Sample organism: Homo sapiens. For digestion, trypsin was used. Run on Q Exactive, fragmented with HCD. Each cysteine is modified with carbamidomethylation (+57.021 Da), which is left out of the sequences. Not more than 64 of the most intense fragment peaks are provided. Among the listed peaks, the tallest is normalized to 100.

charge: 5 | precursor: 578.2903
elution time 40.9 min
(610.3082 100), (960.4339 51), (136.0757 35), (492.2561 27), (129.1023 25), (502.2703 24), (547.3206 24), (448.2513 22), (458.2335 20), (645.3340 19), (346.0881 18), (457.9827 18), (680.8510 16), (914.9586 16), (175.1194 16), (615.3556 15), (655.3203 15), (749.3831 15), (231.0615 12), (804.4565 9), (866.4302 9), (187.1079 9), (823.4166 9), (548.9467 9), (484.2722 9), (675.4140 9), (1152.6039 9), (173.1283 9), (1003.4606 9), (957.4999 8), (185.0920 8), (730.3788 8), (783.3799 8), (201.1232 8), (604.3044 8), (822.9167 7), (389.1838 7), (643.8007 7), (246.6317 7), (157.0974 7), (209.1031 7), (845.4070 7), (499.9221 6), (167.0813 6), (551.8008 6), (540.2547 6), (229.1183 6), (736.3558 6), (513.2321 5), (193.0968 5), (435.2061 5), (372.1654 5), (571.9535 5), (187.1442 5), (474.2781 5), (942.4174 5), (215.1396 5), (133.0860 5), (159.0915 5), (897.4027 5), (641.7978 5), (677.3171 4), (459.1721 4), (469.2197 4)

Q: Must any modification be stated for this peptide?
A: No modifications to list.

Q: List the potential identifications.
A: KMEIIDDDVPSFHAHGYQEKVSSVR - very high, 99%

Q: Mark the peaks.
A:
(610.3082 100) y16+++, (960.4339 51) b8, (136.0757 35) Y immonium, (492.2561 27) unassigned, (129.1023 25) unassigned, (502.2703 24) b4, (547.3206 24) y5, (448.2513 22) y4, (458.2335 20) unassigned, (645.3340 19) y11++, (346.0881 18) internal-DDD, (457.9827 18) unassigned, (680.8510 16) y12++, (914.9586 16) y16++, (175.1194 16) y1, (615.3556 15) b5, (655.3203 15) unassigned, (749.3831 15) y13++, (231.0615 12) internal-DD, (804.4565 9) y7, (866.4302 9) y15++, (187.1079 9) internal-VS, (823.4166 9) y14++ M+1, (548.9467 9) y14+++, (484.2722 9) unassigned, (675.4140 9) y6, (1152.6039 9) y10, (173.1283 9) unassigned, (1003.4606 9) unassigned, (957.4999 8) unassigned, (185.0920 8) internal-PS, (730.3788 8) b6, (783.3799 8) unassigned, (201.1232 8) internal-ID-CO, (604.3044 8) unassigned, (822.9167 7) y14++, (389.1838 7) b3, (643.8007 7) unassigned, (246.6317 7) unassigned, (157.0974 7) internal-PS-CO, (209.1031 7) internal-HA, (845.4070 7) b7, (499.9221 6) y13+++, (167.0813 6) internal-PS-H2O, (551.8008 6) unassigned, (540.2547 6) internal-PSFHA, (229.1183 6) internal-ID, (736.3558 6) unassigned, (513.2321 5) unassigned, (193.0968 5) unassigned, (435.2061 5) unassigned, (372.1654 5) internal-SFH, (571.9535 5) unassigned, (187.1442 5) unassigned, (474.2781 5) a4, (942.4174 5) b8-H2O, (215.1396 5) unassigned, (133.0860 5) unassigned, (159.0915 5) unassigned, (897.4027 5) unassigned, (641.7978 5) unassigned, (677.3171 4) internal-PSFHAH, (459.1721 4) internal-IDDD, (469.2197 4) internal-PSFH

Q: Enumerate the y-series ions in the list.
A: y1, y4, y5, y6, y7, y10, y11, y12, y13, y14, y15 and y16.